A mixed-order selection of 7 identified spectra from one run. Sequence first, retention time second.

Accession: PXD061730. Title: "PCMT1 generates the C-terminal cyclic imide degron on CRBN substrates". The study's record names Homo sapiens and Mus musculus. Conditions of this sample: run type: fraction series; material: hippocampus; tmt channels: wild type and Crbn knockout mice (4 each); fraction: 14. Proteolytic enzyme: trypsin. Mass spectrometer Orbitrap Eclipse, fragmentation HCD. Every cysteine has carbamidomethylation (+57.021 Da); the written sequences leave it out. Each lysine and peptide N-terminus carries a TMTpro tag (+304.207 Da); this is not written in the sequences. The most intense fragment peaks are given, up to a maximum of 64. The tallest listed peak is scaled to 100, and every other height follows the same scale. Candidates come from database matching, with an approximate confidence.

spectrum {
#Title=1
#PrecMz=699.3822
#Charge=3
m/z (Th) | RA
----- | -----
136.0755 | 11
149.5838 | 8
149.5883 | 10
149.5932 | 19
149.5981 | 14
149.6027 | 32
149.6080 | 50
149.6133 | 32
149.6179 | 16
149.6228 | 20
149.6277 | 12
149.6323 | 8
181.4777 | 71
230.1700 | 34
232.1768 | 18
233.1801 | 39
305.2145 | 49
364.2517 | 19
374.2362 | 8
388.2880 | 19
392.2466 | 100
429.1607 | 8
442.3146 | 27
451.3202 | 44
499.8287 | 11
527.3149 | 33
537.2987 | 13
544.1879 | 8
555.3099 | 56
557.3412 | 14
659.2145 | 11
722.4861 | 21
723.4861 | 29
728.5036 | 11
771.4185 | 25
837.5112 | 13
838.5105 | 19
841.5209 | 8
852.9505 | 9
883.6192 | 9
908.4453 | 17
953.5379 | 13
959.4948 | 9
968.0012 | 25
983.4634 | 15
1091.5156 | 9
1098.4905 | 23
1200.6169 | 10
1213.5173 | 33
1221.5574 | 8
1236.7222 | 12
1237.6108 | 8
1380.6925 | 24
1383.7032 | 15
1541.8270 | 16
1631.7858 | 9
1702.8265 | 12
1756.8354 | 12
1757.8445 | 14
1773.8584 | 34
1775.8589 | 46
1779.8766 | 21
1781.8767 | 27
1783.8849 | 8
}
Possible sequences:
#1 SYPSEDDDKK [very high, 99%]
Peaks accounted for: 136.0755 [immonium Y], 305.2145 [cleaved tag], 364.2517 [a1], 392.2466 [b1], 429.1607 [internal PSED], 442.3146 [y2++], 451.3202 [y1], 499.8287 [y3++], 527.3149 [a2], 537.2987 [b2-H2O], 544.1879 [internal PSEDD], 555.3099 [b2], 557.3412 [y4++], 659.2145 [internal PSEDDD], 771.4185 [y8++], 852.9505 [y9++], 883.6192 [y2], 983.4634 [b6], 1098.4905 [b7], 1213.5173 [b8], 1541.8270 [y8]
RT (min): 75.8

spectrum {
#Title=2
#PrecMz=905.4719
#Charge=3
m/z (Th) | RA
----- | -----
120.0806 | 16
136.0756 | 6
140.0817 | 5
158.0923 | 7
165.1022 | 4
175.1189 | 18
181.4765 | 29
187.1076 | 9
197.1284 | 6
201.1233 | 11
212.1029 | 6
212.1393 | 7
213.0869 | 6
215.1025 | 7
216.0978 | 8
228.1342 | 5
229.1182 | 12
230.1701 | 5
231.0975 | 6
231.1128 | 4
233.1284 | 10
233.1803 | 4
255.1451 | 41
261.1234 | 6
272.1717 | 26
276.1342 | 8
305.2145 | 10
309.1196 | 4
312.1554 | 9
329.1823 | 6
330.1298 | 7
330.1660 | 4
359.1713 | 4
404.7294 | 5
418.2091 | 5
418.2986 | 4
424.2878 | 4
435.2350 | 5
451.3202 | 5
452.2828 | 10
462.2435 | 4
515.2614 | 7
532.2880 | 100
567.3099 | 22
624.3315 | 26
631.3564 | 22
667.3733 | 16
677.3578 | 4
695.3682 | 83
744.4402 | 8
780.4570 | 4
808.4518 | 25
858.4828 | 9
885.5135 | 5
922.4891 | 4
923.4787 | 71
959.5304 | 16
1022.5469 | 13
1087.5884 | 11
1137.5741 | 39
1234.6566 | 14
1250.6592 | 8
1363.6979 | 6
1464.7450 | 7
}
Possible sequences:
#1 FDGALN(deam)VDLTEFQTNLVPYPR [very high, 99%]
Peaks accounted for: 120.0806 [immonium F], 136.0756 [immonium Y], 158.0923 [y1-NH3], 175.1189 [y1], 187.1076 [internal N(deam)V-CO], 197.1284 [internal VP], 201.1233 [internal LN(deam)-CO], 213.0869 [internal TE-H2O], 215.1025 [internal N(deam)V], 216.0978 [internal TN], 228.1342 [internal NL], 229.1182 [internal LN(deam)], 231.0975 [internal TE], 233.1284 [internal PY-CO], 255.1451 [y2-NH3], 261.1234 [internal PY], 272.1717 [y2], 276.1342 [internal FQ], 305.2145 [cleaved tag], 312.1554 [internal DLT-H2O], 329.1823 [internal TNL], 330.1298 [internal N(deam)VD], 330.1660 [internal DLT], 418.2091 [y3-NH3], 424.2878 [a1], 435.2350 [y3], 452.2828 [b1], 515.2614 [y4-NH3], 532.2880 [y4], 567.3099 [b2], 624.3315 [b3], 631.3564 [y5], 667.3733 [a4], 677.3578 [b4-H2O], 695.3682 [b4], 744.4402 [y6], 780.4570 [a5], 808.4518 [b5], 858.4828 [y7], 923.4787 [b6], 959.5304 [y8], 1022.5469 [b7], 1087.5884 [y9], 1137.5741 [b8], 1234.6566 [y10], 1250.6592 [b9], 1363.6979 [y11], 1464.7450 [y12]
RT (min): 159.4

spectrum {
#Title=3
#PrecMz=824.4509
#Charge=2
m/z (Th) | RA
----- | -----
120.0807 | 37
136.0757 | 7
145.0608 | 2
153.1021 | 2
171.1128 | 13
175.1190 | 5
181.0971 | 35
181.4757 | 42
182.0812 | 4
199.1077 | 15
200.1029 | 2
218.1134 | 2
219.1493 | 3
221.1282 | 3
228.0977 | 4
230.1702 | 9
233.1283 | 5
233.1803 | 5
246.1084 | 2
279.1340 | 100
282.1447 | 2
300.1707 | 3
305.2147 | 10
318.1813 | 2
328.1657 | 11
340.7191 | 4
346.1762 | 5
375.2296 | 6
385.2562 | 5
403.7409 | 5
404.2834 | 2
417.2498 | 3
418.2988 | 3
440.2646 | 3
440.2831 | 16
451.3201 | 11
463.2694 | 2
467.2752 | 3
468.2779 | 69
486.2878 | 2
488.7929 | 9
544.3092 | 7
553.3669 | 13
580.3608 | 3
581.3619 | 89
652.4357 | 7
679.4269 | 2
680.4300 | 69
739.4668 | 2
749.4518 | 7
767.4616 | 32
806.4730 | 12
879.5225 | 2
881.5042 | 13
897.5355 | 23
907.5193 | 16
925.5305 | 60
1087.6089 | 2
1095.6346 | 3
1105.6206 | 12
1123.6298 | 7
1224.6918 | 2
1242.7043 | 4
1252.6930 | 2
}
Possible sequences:
#1 YIVSGTPTFVPY [very high, 99%]
Peaks accounted for: 120.0807 [immonium F], 136.0757 [immonium Y], 145.0608 [internal SG], 171.1128 [internal TP-CO], 181.0971 [internal TP-H2O], 182.0812 [y1], 199.1077 [internal TP], 228.0977 [internal SGT-H2O], 246.1084 [internal SGT], 279.1340 [y2], 305.2147 [cleaved tag], 328.1657 [internal PTF-H2O], 346.1762 [internal PTF], 440.2831 [a1], 468.2779 [b1], 553.3669 [a2], 581.3619 [b2], 652.4357 [a3], 680.4300 [b3], 739.4668 [a4], 749.4518 [b4-H2O], 767.4616 [b4], 806.4730 [b5-H2O], 897.5355 [a6], 907.5193 [b6-H2O], 925.5305 [b6], 1095.6346 [a8], 1105.6206 [b8-H2O], 1123.6298 [b8], 1252.6930 [b9-H2O]
RT (min): 131.3

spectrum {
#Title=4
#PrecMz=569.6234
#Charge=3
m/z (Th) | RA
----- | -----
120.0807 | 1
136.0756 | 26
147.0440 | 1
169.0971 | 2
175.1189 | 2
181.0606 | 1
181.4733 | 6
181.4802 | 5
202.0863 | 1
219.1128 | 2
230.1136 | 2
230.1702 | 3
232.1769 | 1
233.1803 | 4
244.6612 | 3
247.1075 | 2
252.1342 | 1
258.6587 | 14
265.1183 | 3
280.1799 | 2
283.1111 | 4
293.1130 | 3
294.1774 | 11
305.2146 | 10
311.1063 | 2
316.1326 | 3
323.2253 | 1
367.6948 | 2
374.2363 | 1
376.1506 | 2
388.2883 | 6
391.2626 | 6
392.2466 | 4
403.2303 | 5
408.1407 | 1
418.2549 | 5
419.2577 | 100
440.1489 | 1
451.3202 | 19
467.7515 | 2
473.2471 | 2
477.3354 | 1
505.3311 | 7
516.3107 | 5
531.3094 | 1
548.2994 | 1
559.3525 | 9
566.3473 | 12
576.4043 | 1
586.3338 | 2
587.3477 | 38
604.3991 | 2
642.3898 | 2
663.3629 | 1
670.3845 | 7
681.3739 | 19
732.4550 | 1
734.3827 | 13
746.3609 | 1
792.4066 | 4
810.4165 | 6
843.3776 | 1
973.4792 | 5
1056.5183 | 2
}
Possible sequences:
#1 NPAM(ox)YEN(deam)DK [very high, 99%]
Peaks accounted for: 136.0756 [immonium Y], 169.0971 [internal PA], 265.1183 [internal YE-CO], 283.1111 [internal M(ox)Y-CO], 293.1130 [internal YE], 305.2146 [cleaved tag], 311.1063 [internal M(ox)Y], 316.1326 [internal PAM(ox)], 391.2626 [a1], 408.1407 [internal YEN(deam)], 419.2577 [b1], 440.1489 [internal M(ox)YE], 451.3202 [y1], 516.3107 [b2], 559.3525 [a3], 566.3473 [y2], 587.3477 [b3], 663.3629 [y3-H2O], 670.3845 [b4-CH4SO], 681.3739 [y3], 734.3827 [b4], 792.4066 [y4-H2O], 810.4165 [y4], 973.4792 [y5], 1056.5183 [y6-CH4SO]
RT (min): 78.0

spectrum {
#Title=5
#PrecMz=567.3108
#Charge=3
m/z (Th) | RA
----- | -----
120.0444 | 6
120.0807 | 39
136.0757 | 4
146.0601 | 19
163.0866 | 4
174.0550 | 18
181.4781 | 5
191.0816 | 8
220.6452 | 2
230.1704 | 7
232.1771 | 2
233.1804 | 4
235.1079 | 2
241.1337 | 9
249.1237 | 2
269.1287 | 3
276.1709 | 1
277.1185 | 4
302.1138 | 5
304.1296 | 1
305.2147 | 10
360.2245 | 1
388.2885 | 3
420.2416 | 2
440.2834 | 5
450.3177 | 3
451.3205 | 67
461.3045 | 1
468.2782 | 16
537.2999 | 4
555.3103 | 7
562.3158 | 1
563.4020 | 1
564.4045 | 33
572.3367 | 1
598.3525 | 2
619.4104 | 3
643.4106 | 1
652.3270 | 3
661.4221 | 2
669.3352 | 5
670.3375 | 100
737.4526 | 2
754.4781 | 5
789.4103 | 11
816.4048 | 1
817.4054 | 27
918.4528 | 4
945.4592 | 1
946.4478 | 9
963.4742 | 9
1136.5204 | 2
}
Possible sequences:
#1 YSDFEW(kyn)LK [high, 90%]
Peaks accounted for: 120.0807 [immonium F], 136.0757 [immonium Y], 249.1237 [internal FE-CO], 277.1185 [internal FE], 305.2147 [cleaved tag], 440.2834 [a1], 451.3205 [y1], 468.2782 [b1], 537.2999 [b2-H2O], 555.3103 [b2], 564.4045 [y2], 652.3270 [b3-H2O], 670.3375 [b3], 737.4526 [y3-NH3], 754.4781 [y3], 789.4103 [a4], 817.4054 [b4], 918.4528 [a5], 946.4478 [b5], 1136.5204 [b6]
RT (min): 127.6

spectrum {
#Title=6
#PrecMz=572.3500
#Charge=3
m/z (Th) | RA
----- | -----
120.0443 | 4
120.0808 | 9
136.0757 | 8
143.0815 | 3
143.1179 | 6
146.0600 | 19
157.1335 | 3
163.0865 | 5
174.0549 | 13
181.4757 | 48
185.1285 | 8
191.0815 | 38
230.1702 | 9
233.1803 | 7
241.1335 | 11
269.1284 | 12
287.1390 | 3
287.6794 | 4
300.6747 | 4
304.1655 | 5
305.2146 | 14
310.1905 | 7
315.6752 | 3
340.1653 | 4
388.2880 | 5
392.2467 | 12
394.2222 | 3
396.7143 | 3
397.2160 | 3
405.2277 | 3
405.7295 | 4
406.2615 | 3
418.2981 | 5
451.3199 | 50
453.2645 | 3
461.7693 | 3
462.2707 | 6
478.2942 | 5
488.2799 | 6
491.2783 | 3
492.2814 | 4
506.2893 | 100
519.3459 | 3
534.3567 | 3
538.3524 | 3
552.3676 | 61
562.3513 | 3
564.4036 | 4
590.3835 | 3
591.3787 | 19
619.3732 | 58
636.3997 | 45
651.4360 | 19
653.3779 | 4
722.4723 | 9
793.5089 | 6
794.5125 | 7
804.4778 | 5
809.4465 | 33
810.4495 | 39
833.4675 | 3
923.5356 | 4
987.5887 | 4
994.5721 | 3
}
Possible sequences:
#1 SNIW(kyn)LAAVTK [high, 90%]
Peaks accounted for: 143.0815 [internal AA], 157.1335 [internal LA-CO], 185.1285 [internal LA], 304.1655 [internal IW(kyn)], 305.2146 [cleaved tag], 392.2467 [b1], 451.3199 [y1], 478.2942 [a2], 488.2799 [b2-H2O], 506.2893 [b2], 534.3567 [y2-H2O], 552.3676 [y2], 591.3787 [a3], 619.3732 [b3], 651.4360 [y3], 722.4723 [y4], 793.5089 [y5], 809.4465 [b4]
RT (min): 124.0

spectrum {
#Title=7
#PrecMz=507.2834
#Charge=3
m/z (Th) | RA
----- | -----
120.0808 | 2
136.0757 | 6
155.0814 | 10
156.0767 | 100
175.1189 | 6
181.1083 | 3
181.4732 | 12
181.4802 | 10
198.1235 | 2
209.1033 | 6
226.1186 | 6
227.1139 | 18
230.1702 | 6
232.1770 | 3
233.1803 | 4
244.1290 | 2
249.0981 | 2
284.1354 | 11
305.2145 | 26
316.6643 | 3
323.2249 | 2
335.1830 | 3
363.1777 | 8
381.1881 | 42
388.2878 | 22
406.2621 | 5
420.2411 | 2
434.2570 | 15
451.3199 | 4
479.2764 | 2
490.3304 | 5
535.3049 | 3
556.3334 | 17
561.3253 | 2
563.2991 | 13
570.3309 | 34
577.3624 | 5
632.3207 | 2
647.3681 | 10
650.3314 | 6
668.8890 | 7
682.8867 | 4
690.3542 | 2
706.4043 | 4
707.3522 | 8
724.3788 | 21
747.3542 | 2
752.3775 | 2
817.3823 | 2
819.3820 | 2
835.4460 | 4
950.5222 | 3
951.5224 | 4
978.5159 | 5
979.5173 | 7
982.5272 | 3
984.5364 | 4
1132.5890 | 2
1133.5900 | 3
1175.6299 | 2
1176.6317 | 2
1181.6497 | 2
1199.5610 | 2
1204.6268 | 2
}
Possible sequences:
#1 EESGKPGAH [very high, 99%]
Peaks accounted for: 155.0814 [internal PG], 156.0767 [y1], 209.1033 [y2-H2O], 226.1186 [internal PGA], 227.1139 [y2], 284.1354 [y3], 305.2145 [cleaved tag], 363.1777 [y4-H2O], 381.1881 [y4], 406.2621 [a1], 434.2570 [b1], 479.2764 [y7++], 490.3304 [internal GK], 535.3049 [a2], 561.3253 [b5-H2O++], 563.2991 [b2], 570.3309 [b5++], 577.3624 [internal SGK], 632.3207 [b3-H2O], 647.3681 [b7++], 650.3314 [b3], 682.8867 [b8++], 706.4043 [internal ESGK], 707.3522 [b4]
RT (min): 49.6